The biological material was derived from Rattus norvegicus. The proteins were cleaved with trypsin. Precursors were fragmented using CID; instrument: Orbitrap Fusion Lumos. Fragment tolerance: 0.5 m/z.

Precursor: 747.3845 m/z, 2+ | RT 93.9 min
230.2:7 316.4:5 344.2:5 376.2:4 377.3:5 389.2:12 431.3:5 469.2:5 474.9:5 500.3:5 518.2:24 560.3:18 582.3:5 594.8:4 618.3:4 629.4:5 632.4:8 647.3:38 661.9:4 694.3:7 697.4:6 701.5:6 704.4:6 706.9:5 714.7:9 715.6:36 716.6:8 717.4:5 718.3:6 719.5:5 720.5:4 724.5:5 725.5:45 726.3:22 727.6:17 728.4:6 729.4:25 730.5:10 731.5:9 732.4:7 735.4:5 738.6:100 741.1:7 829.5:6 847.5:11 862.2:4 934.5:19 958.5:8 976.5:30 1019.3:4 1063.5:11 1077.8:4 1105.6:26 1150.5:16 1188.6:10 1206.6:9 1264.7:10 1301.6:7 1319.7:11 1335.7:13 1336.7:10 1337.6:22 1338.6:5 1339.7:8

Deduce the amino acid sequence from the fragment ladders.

A precursor at m/z 747.3845 with charge 2+ means a neutral mass of 1492.754 Da.

Stepping through the y ions from the C-terminus, beginning from water plus a proton (19.018):
y? 389.2: +370.2 = a gap that this step does not resolve
y? 518.2: +129.0 = E
y? 934.5: +416.3 = a gap that this step does not resolve
y? 1063.5: +129.0 = E
y? 1150.5: +87.0 = S
From the end of the y ladder to the whole peptide (MH+): 343.3 = N with the terminal +229.16

Take a proton (1.007) as the start and read the b series from the N-terminus:
b1 344.2: +343.2 = N with the terminal +229.16
b2 431.3: +87.1 = S
b3 560.3: +129.0 = E
b? 976.5: +416.2 = a gap that this step does not resolve
b? 1105.6: +129.1 = E
b? 1206.6: +101.0 = T
b? 1319.7: +113.1 = L/I
From the last b ion to the whole peptide (MH+ - H2O): 156.1 = R

Putting the steps together: [+229.1629]-NSE[gap 416.2]ETLR. This is not a full sequence. L = Leu or Ile.

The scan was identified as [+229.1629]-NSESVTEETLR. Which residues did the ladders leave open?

416.2 = SVTE (calculated 416.191)
The peptide's calculated mass is 1492.757 Da.

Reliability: 99%
Ion assignments: 738.6 (precursor-H2O++); 647.3 (y5 or b4); 976.5 (b7); 1105.6 (b8); 729.4 (b5-NH3); 518.2 (y4); 934.5 (y8); 560.3 (b3); 1150.5 (y10); 389.2 (y3); 847.5 (y7 or b6); 1063.5 (y9); 1319.7 (b10); 1188.6 (b9-H2O); 730.5 (b5-NH3 M+1); 1206.6 (b9); 958.5 (b7-H2O); 1301.6 (b10-H2O); 344.2 (b1); 431.3 (b2); 500.3 (y4-H2O)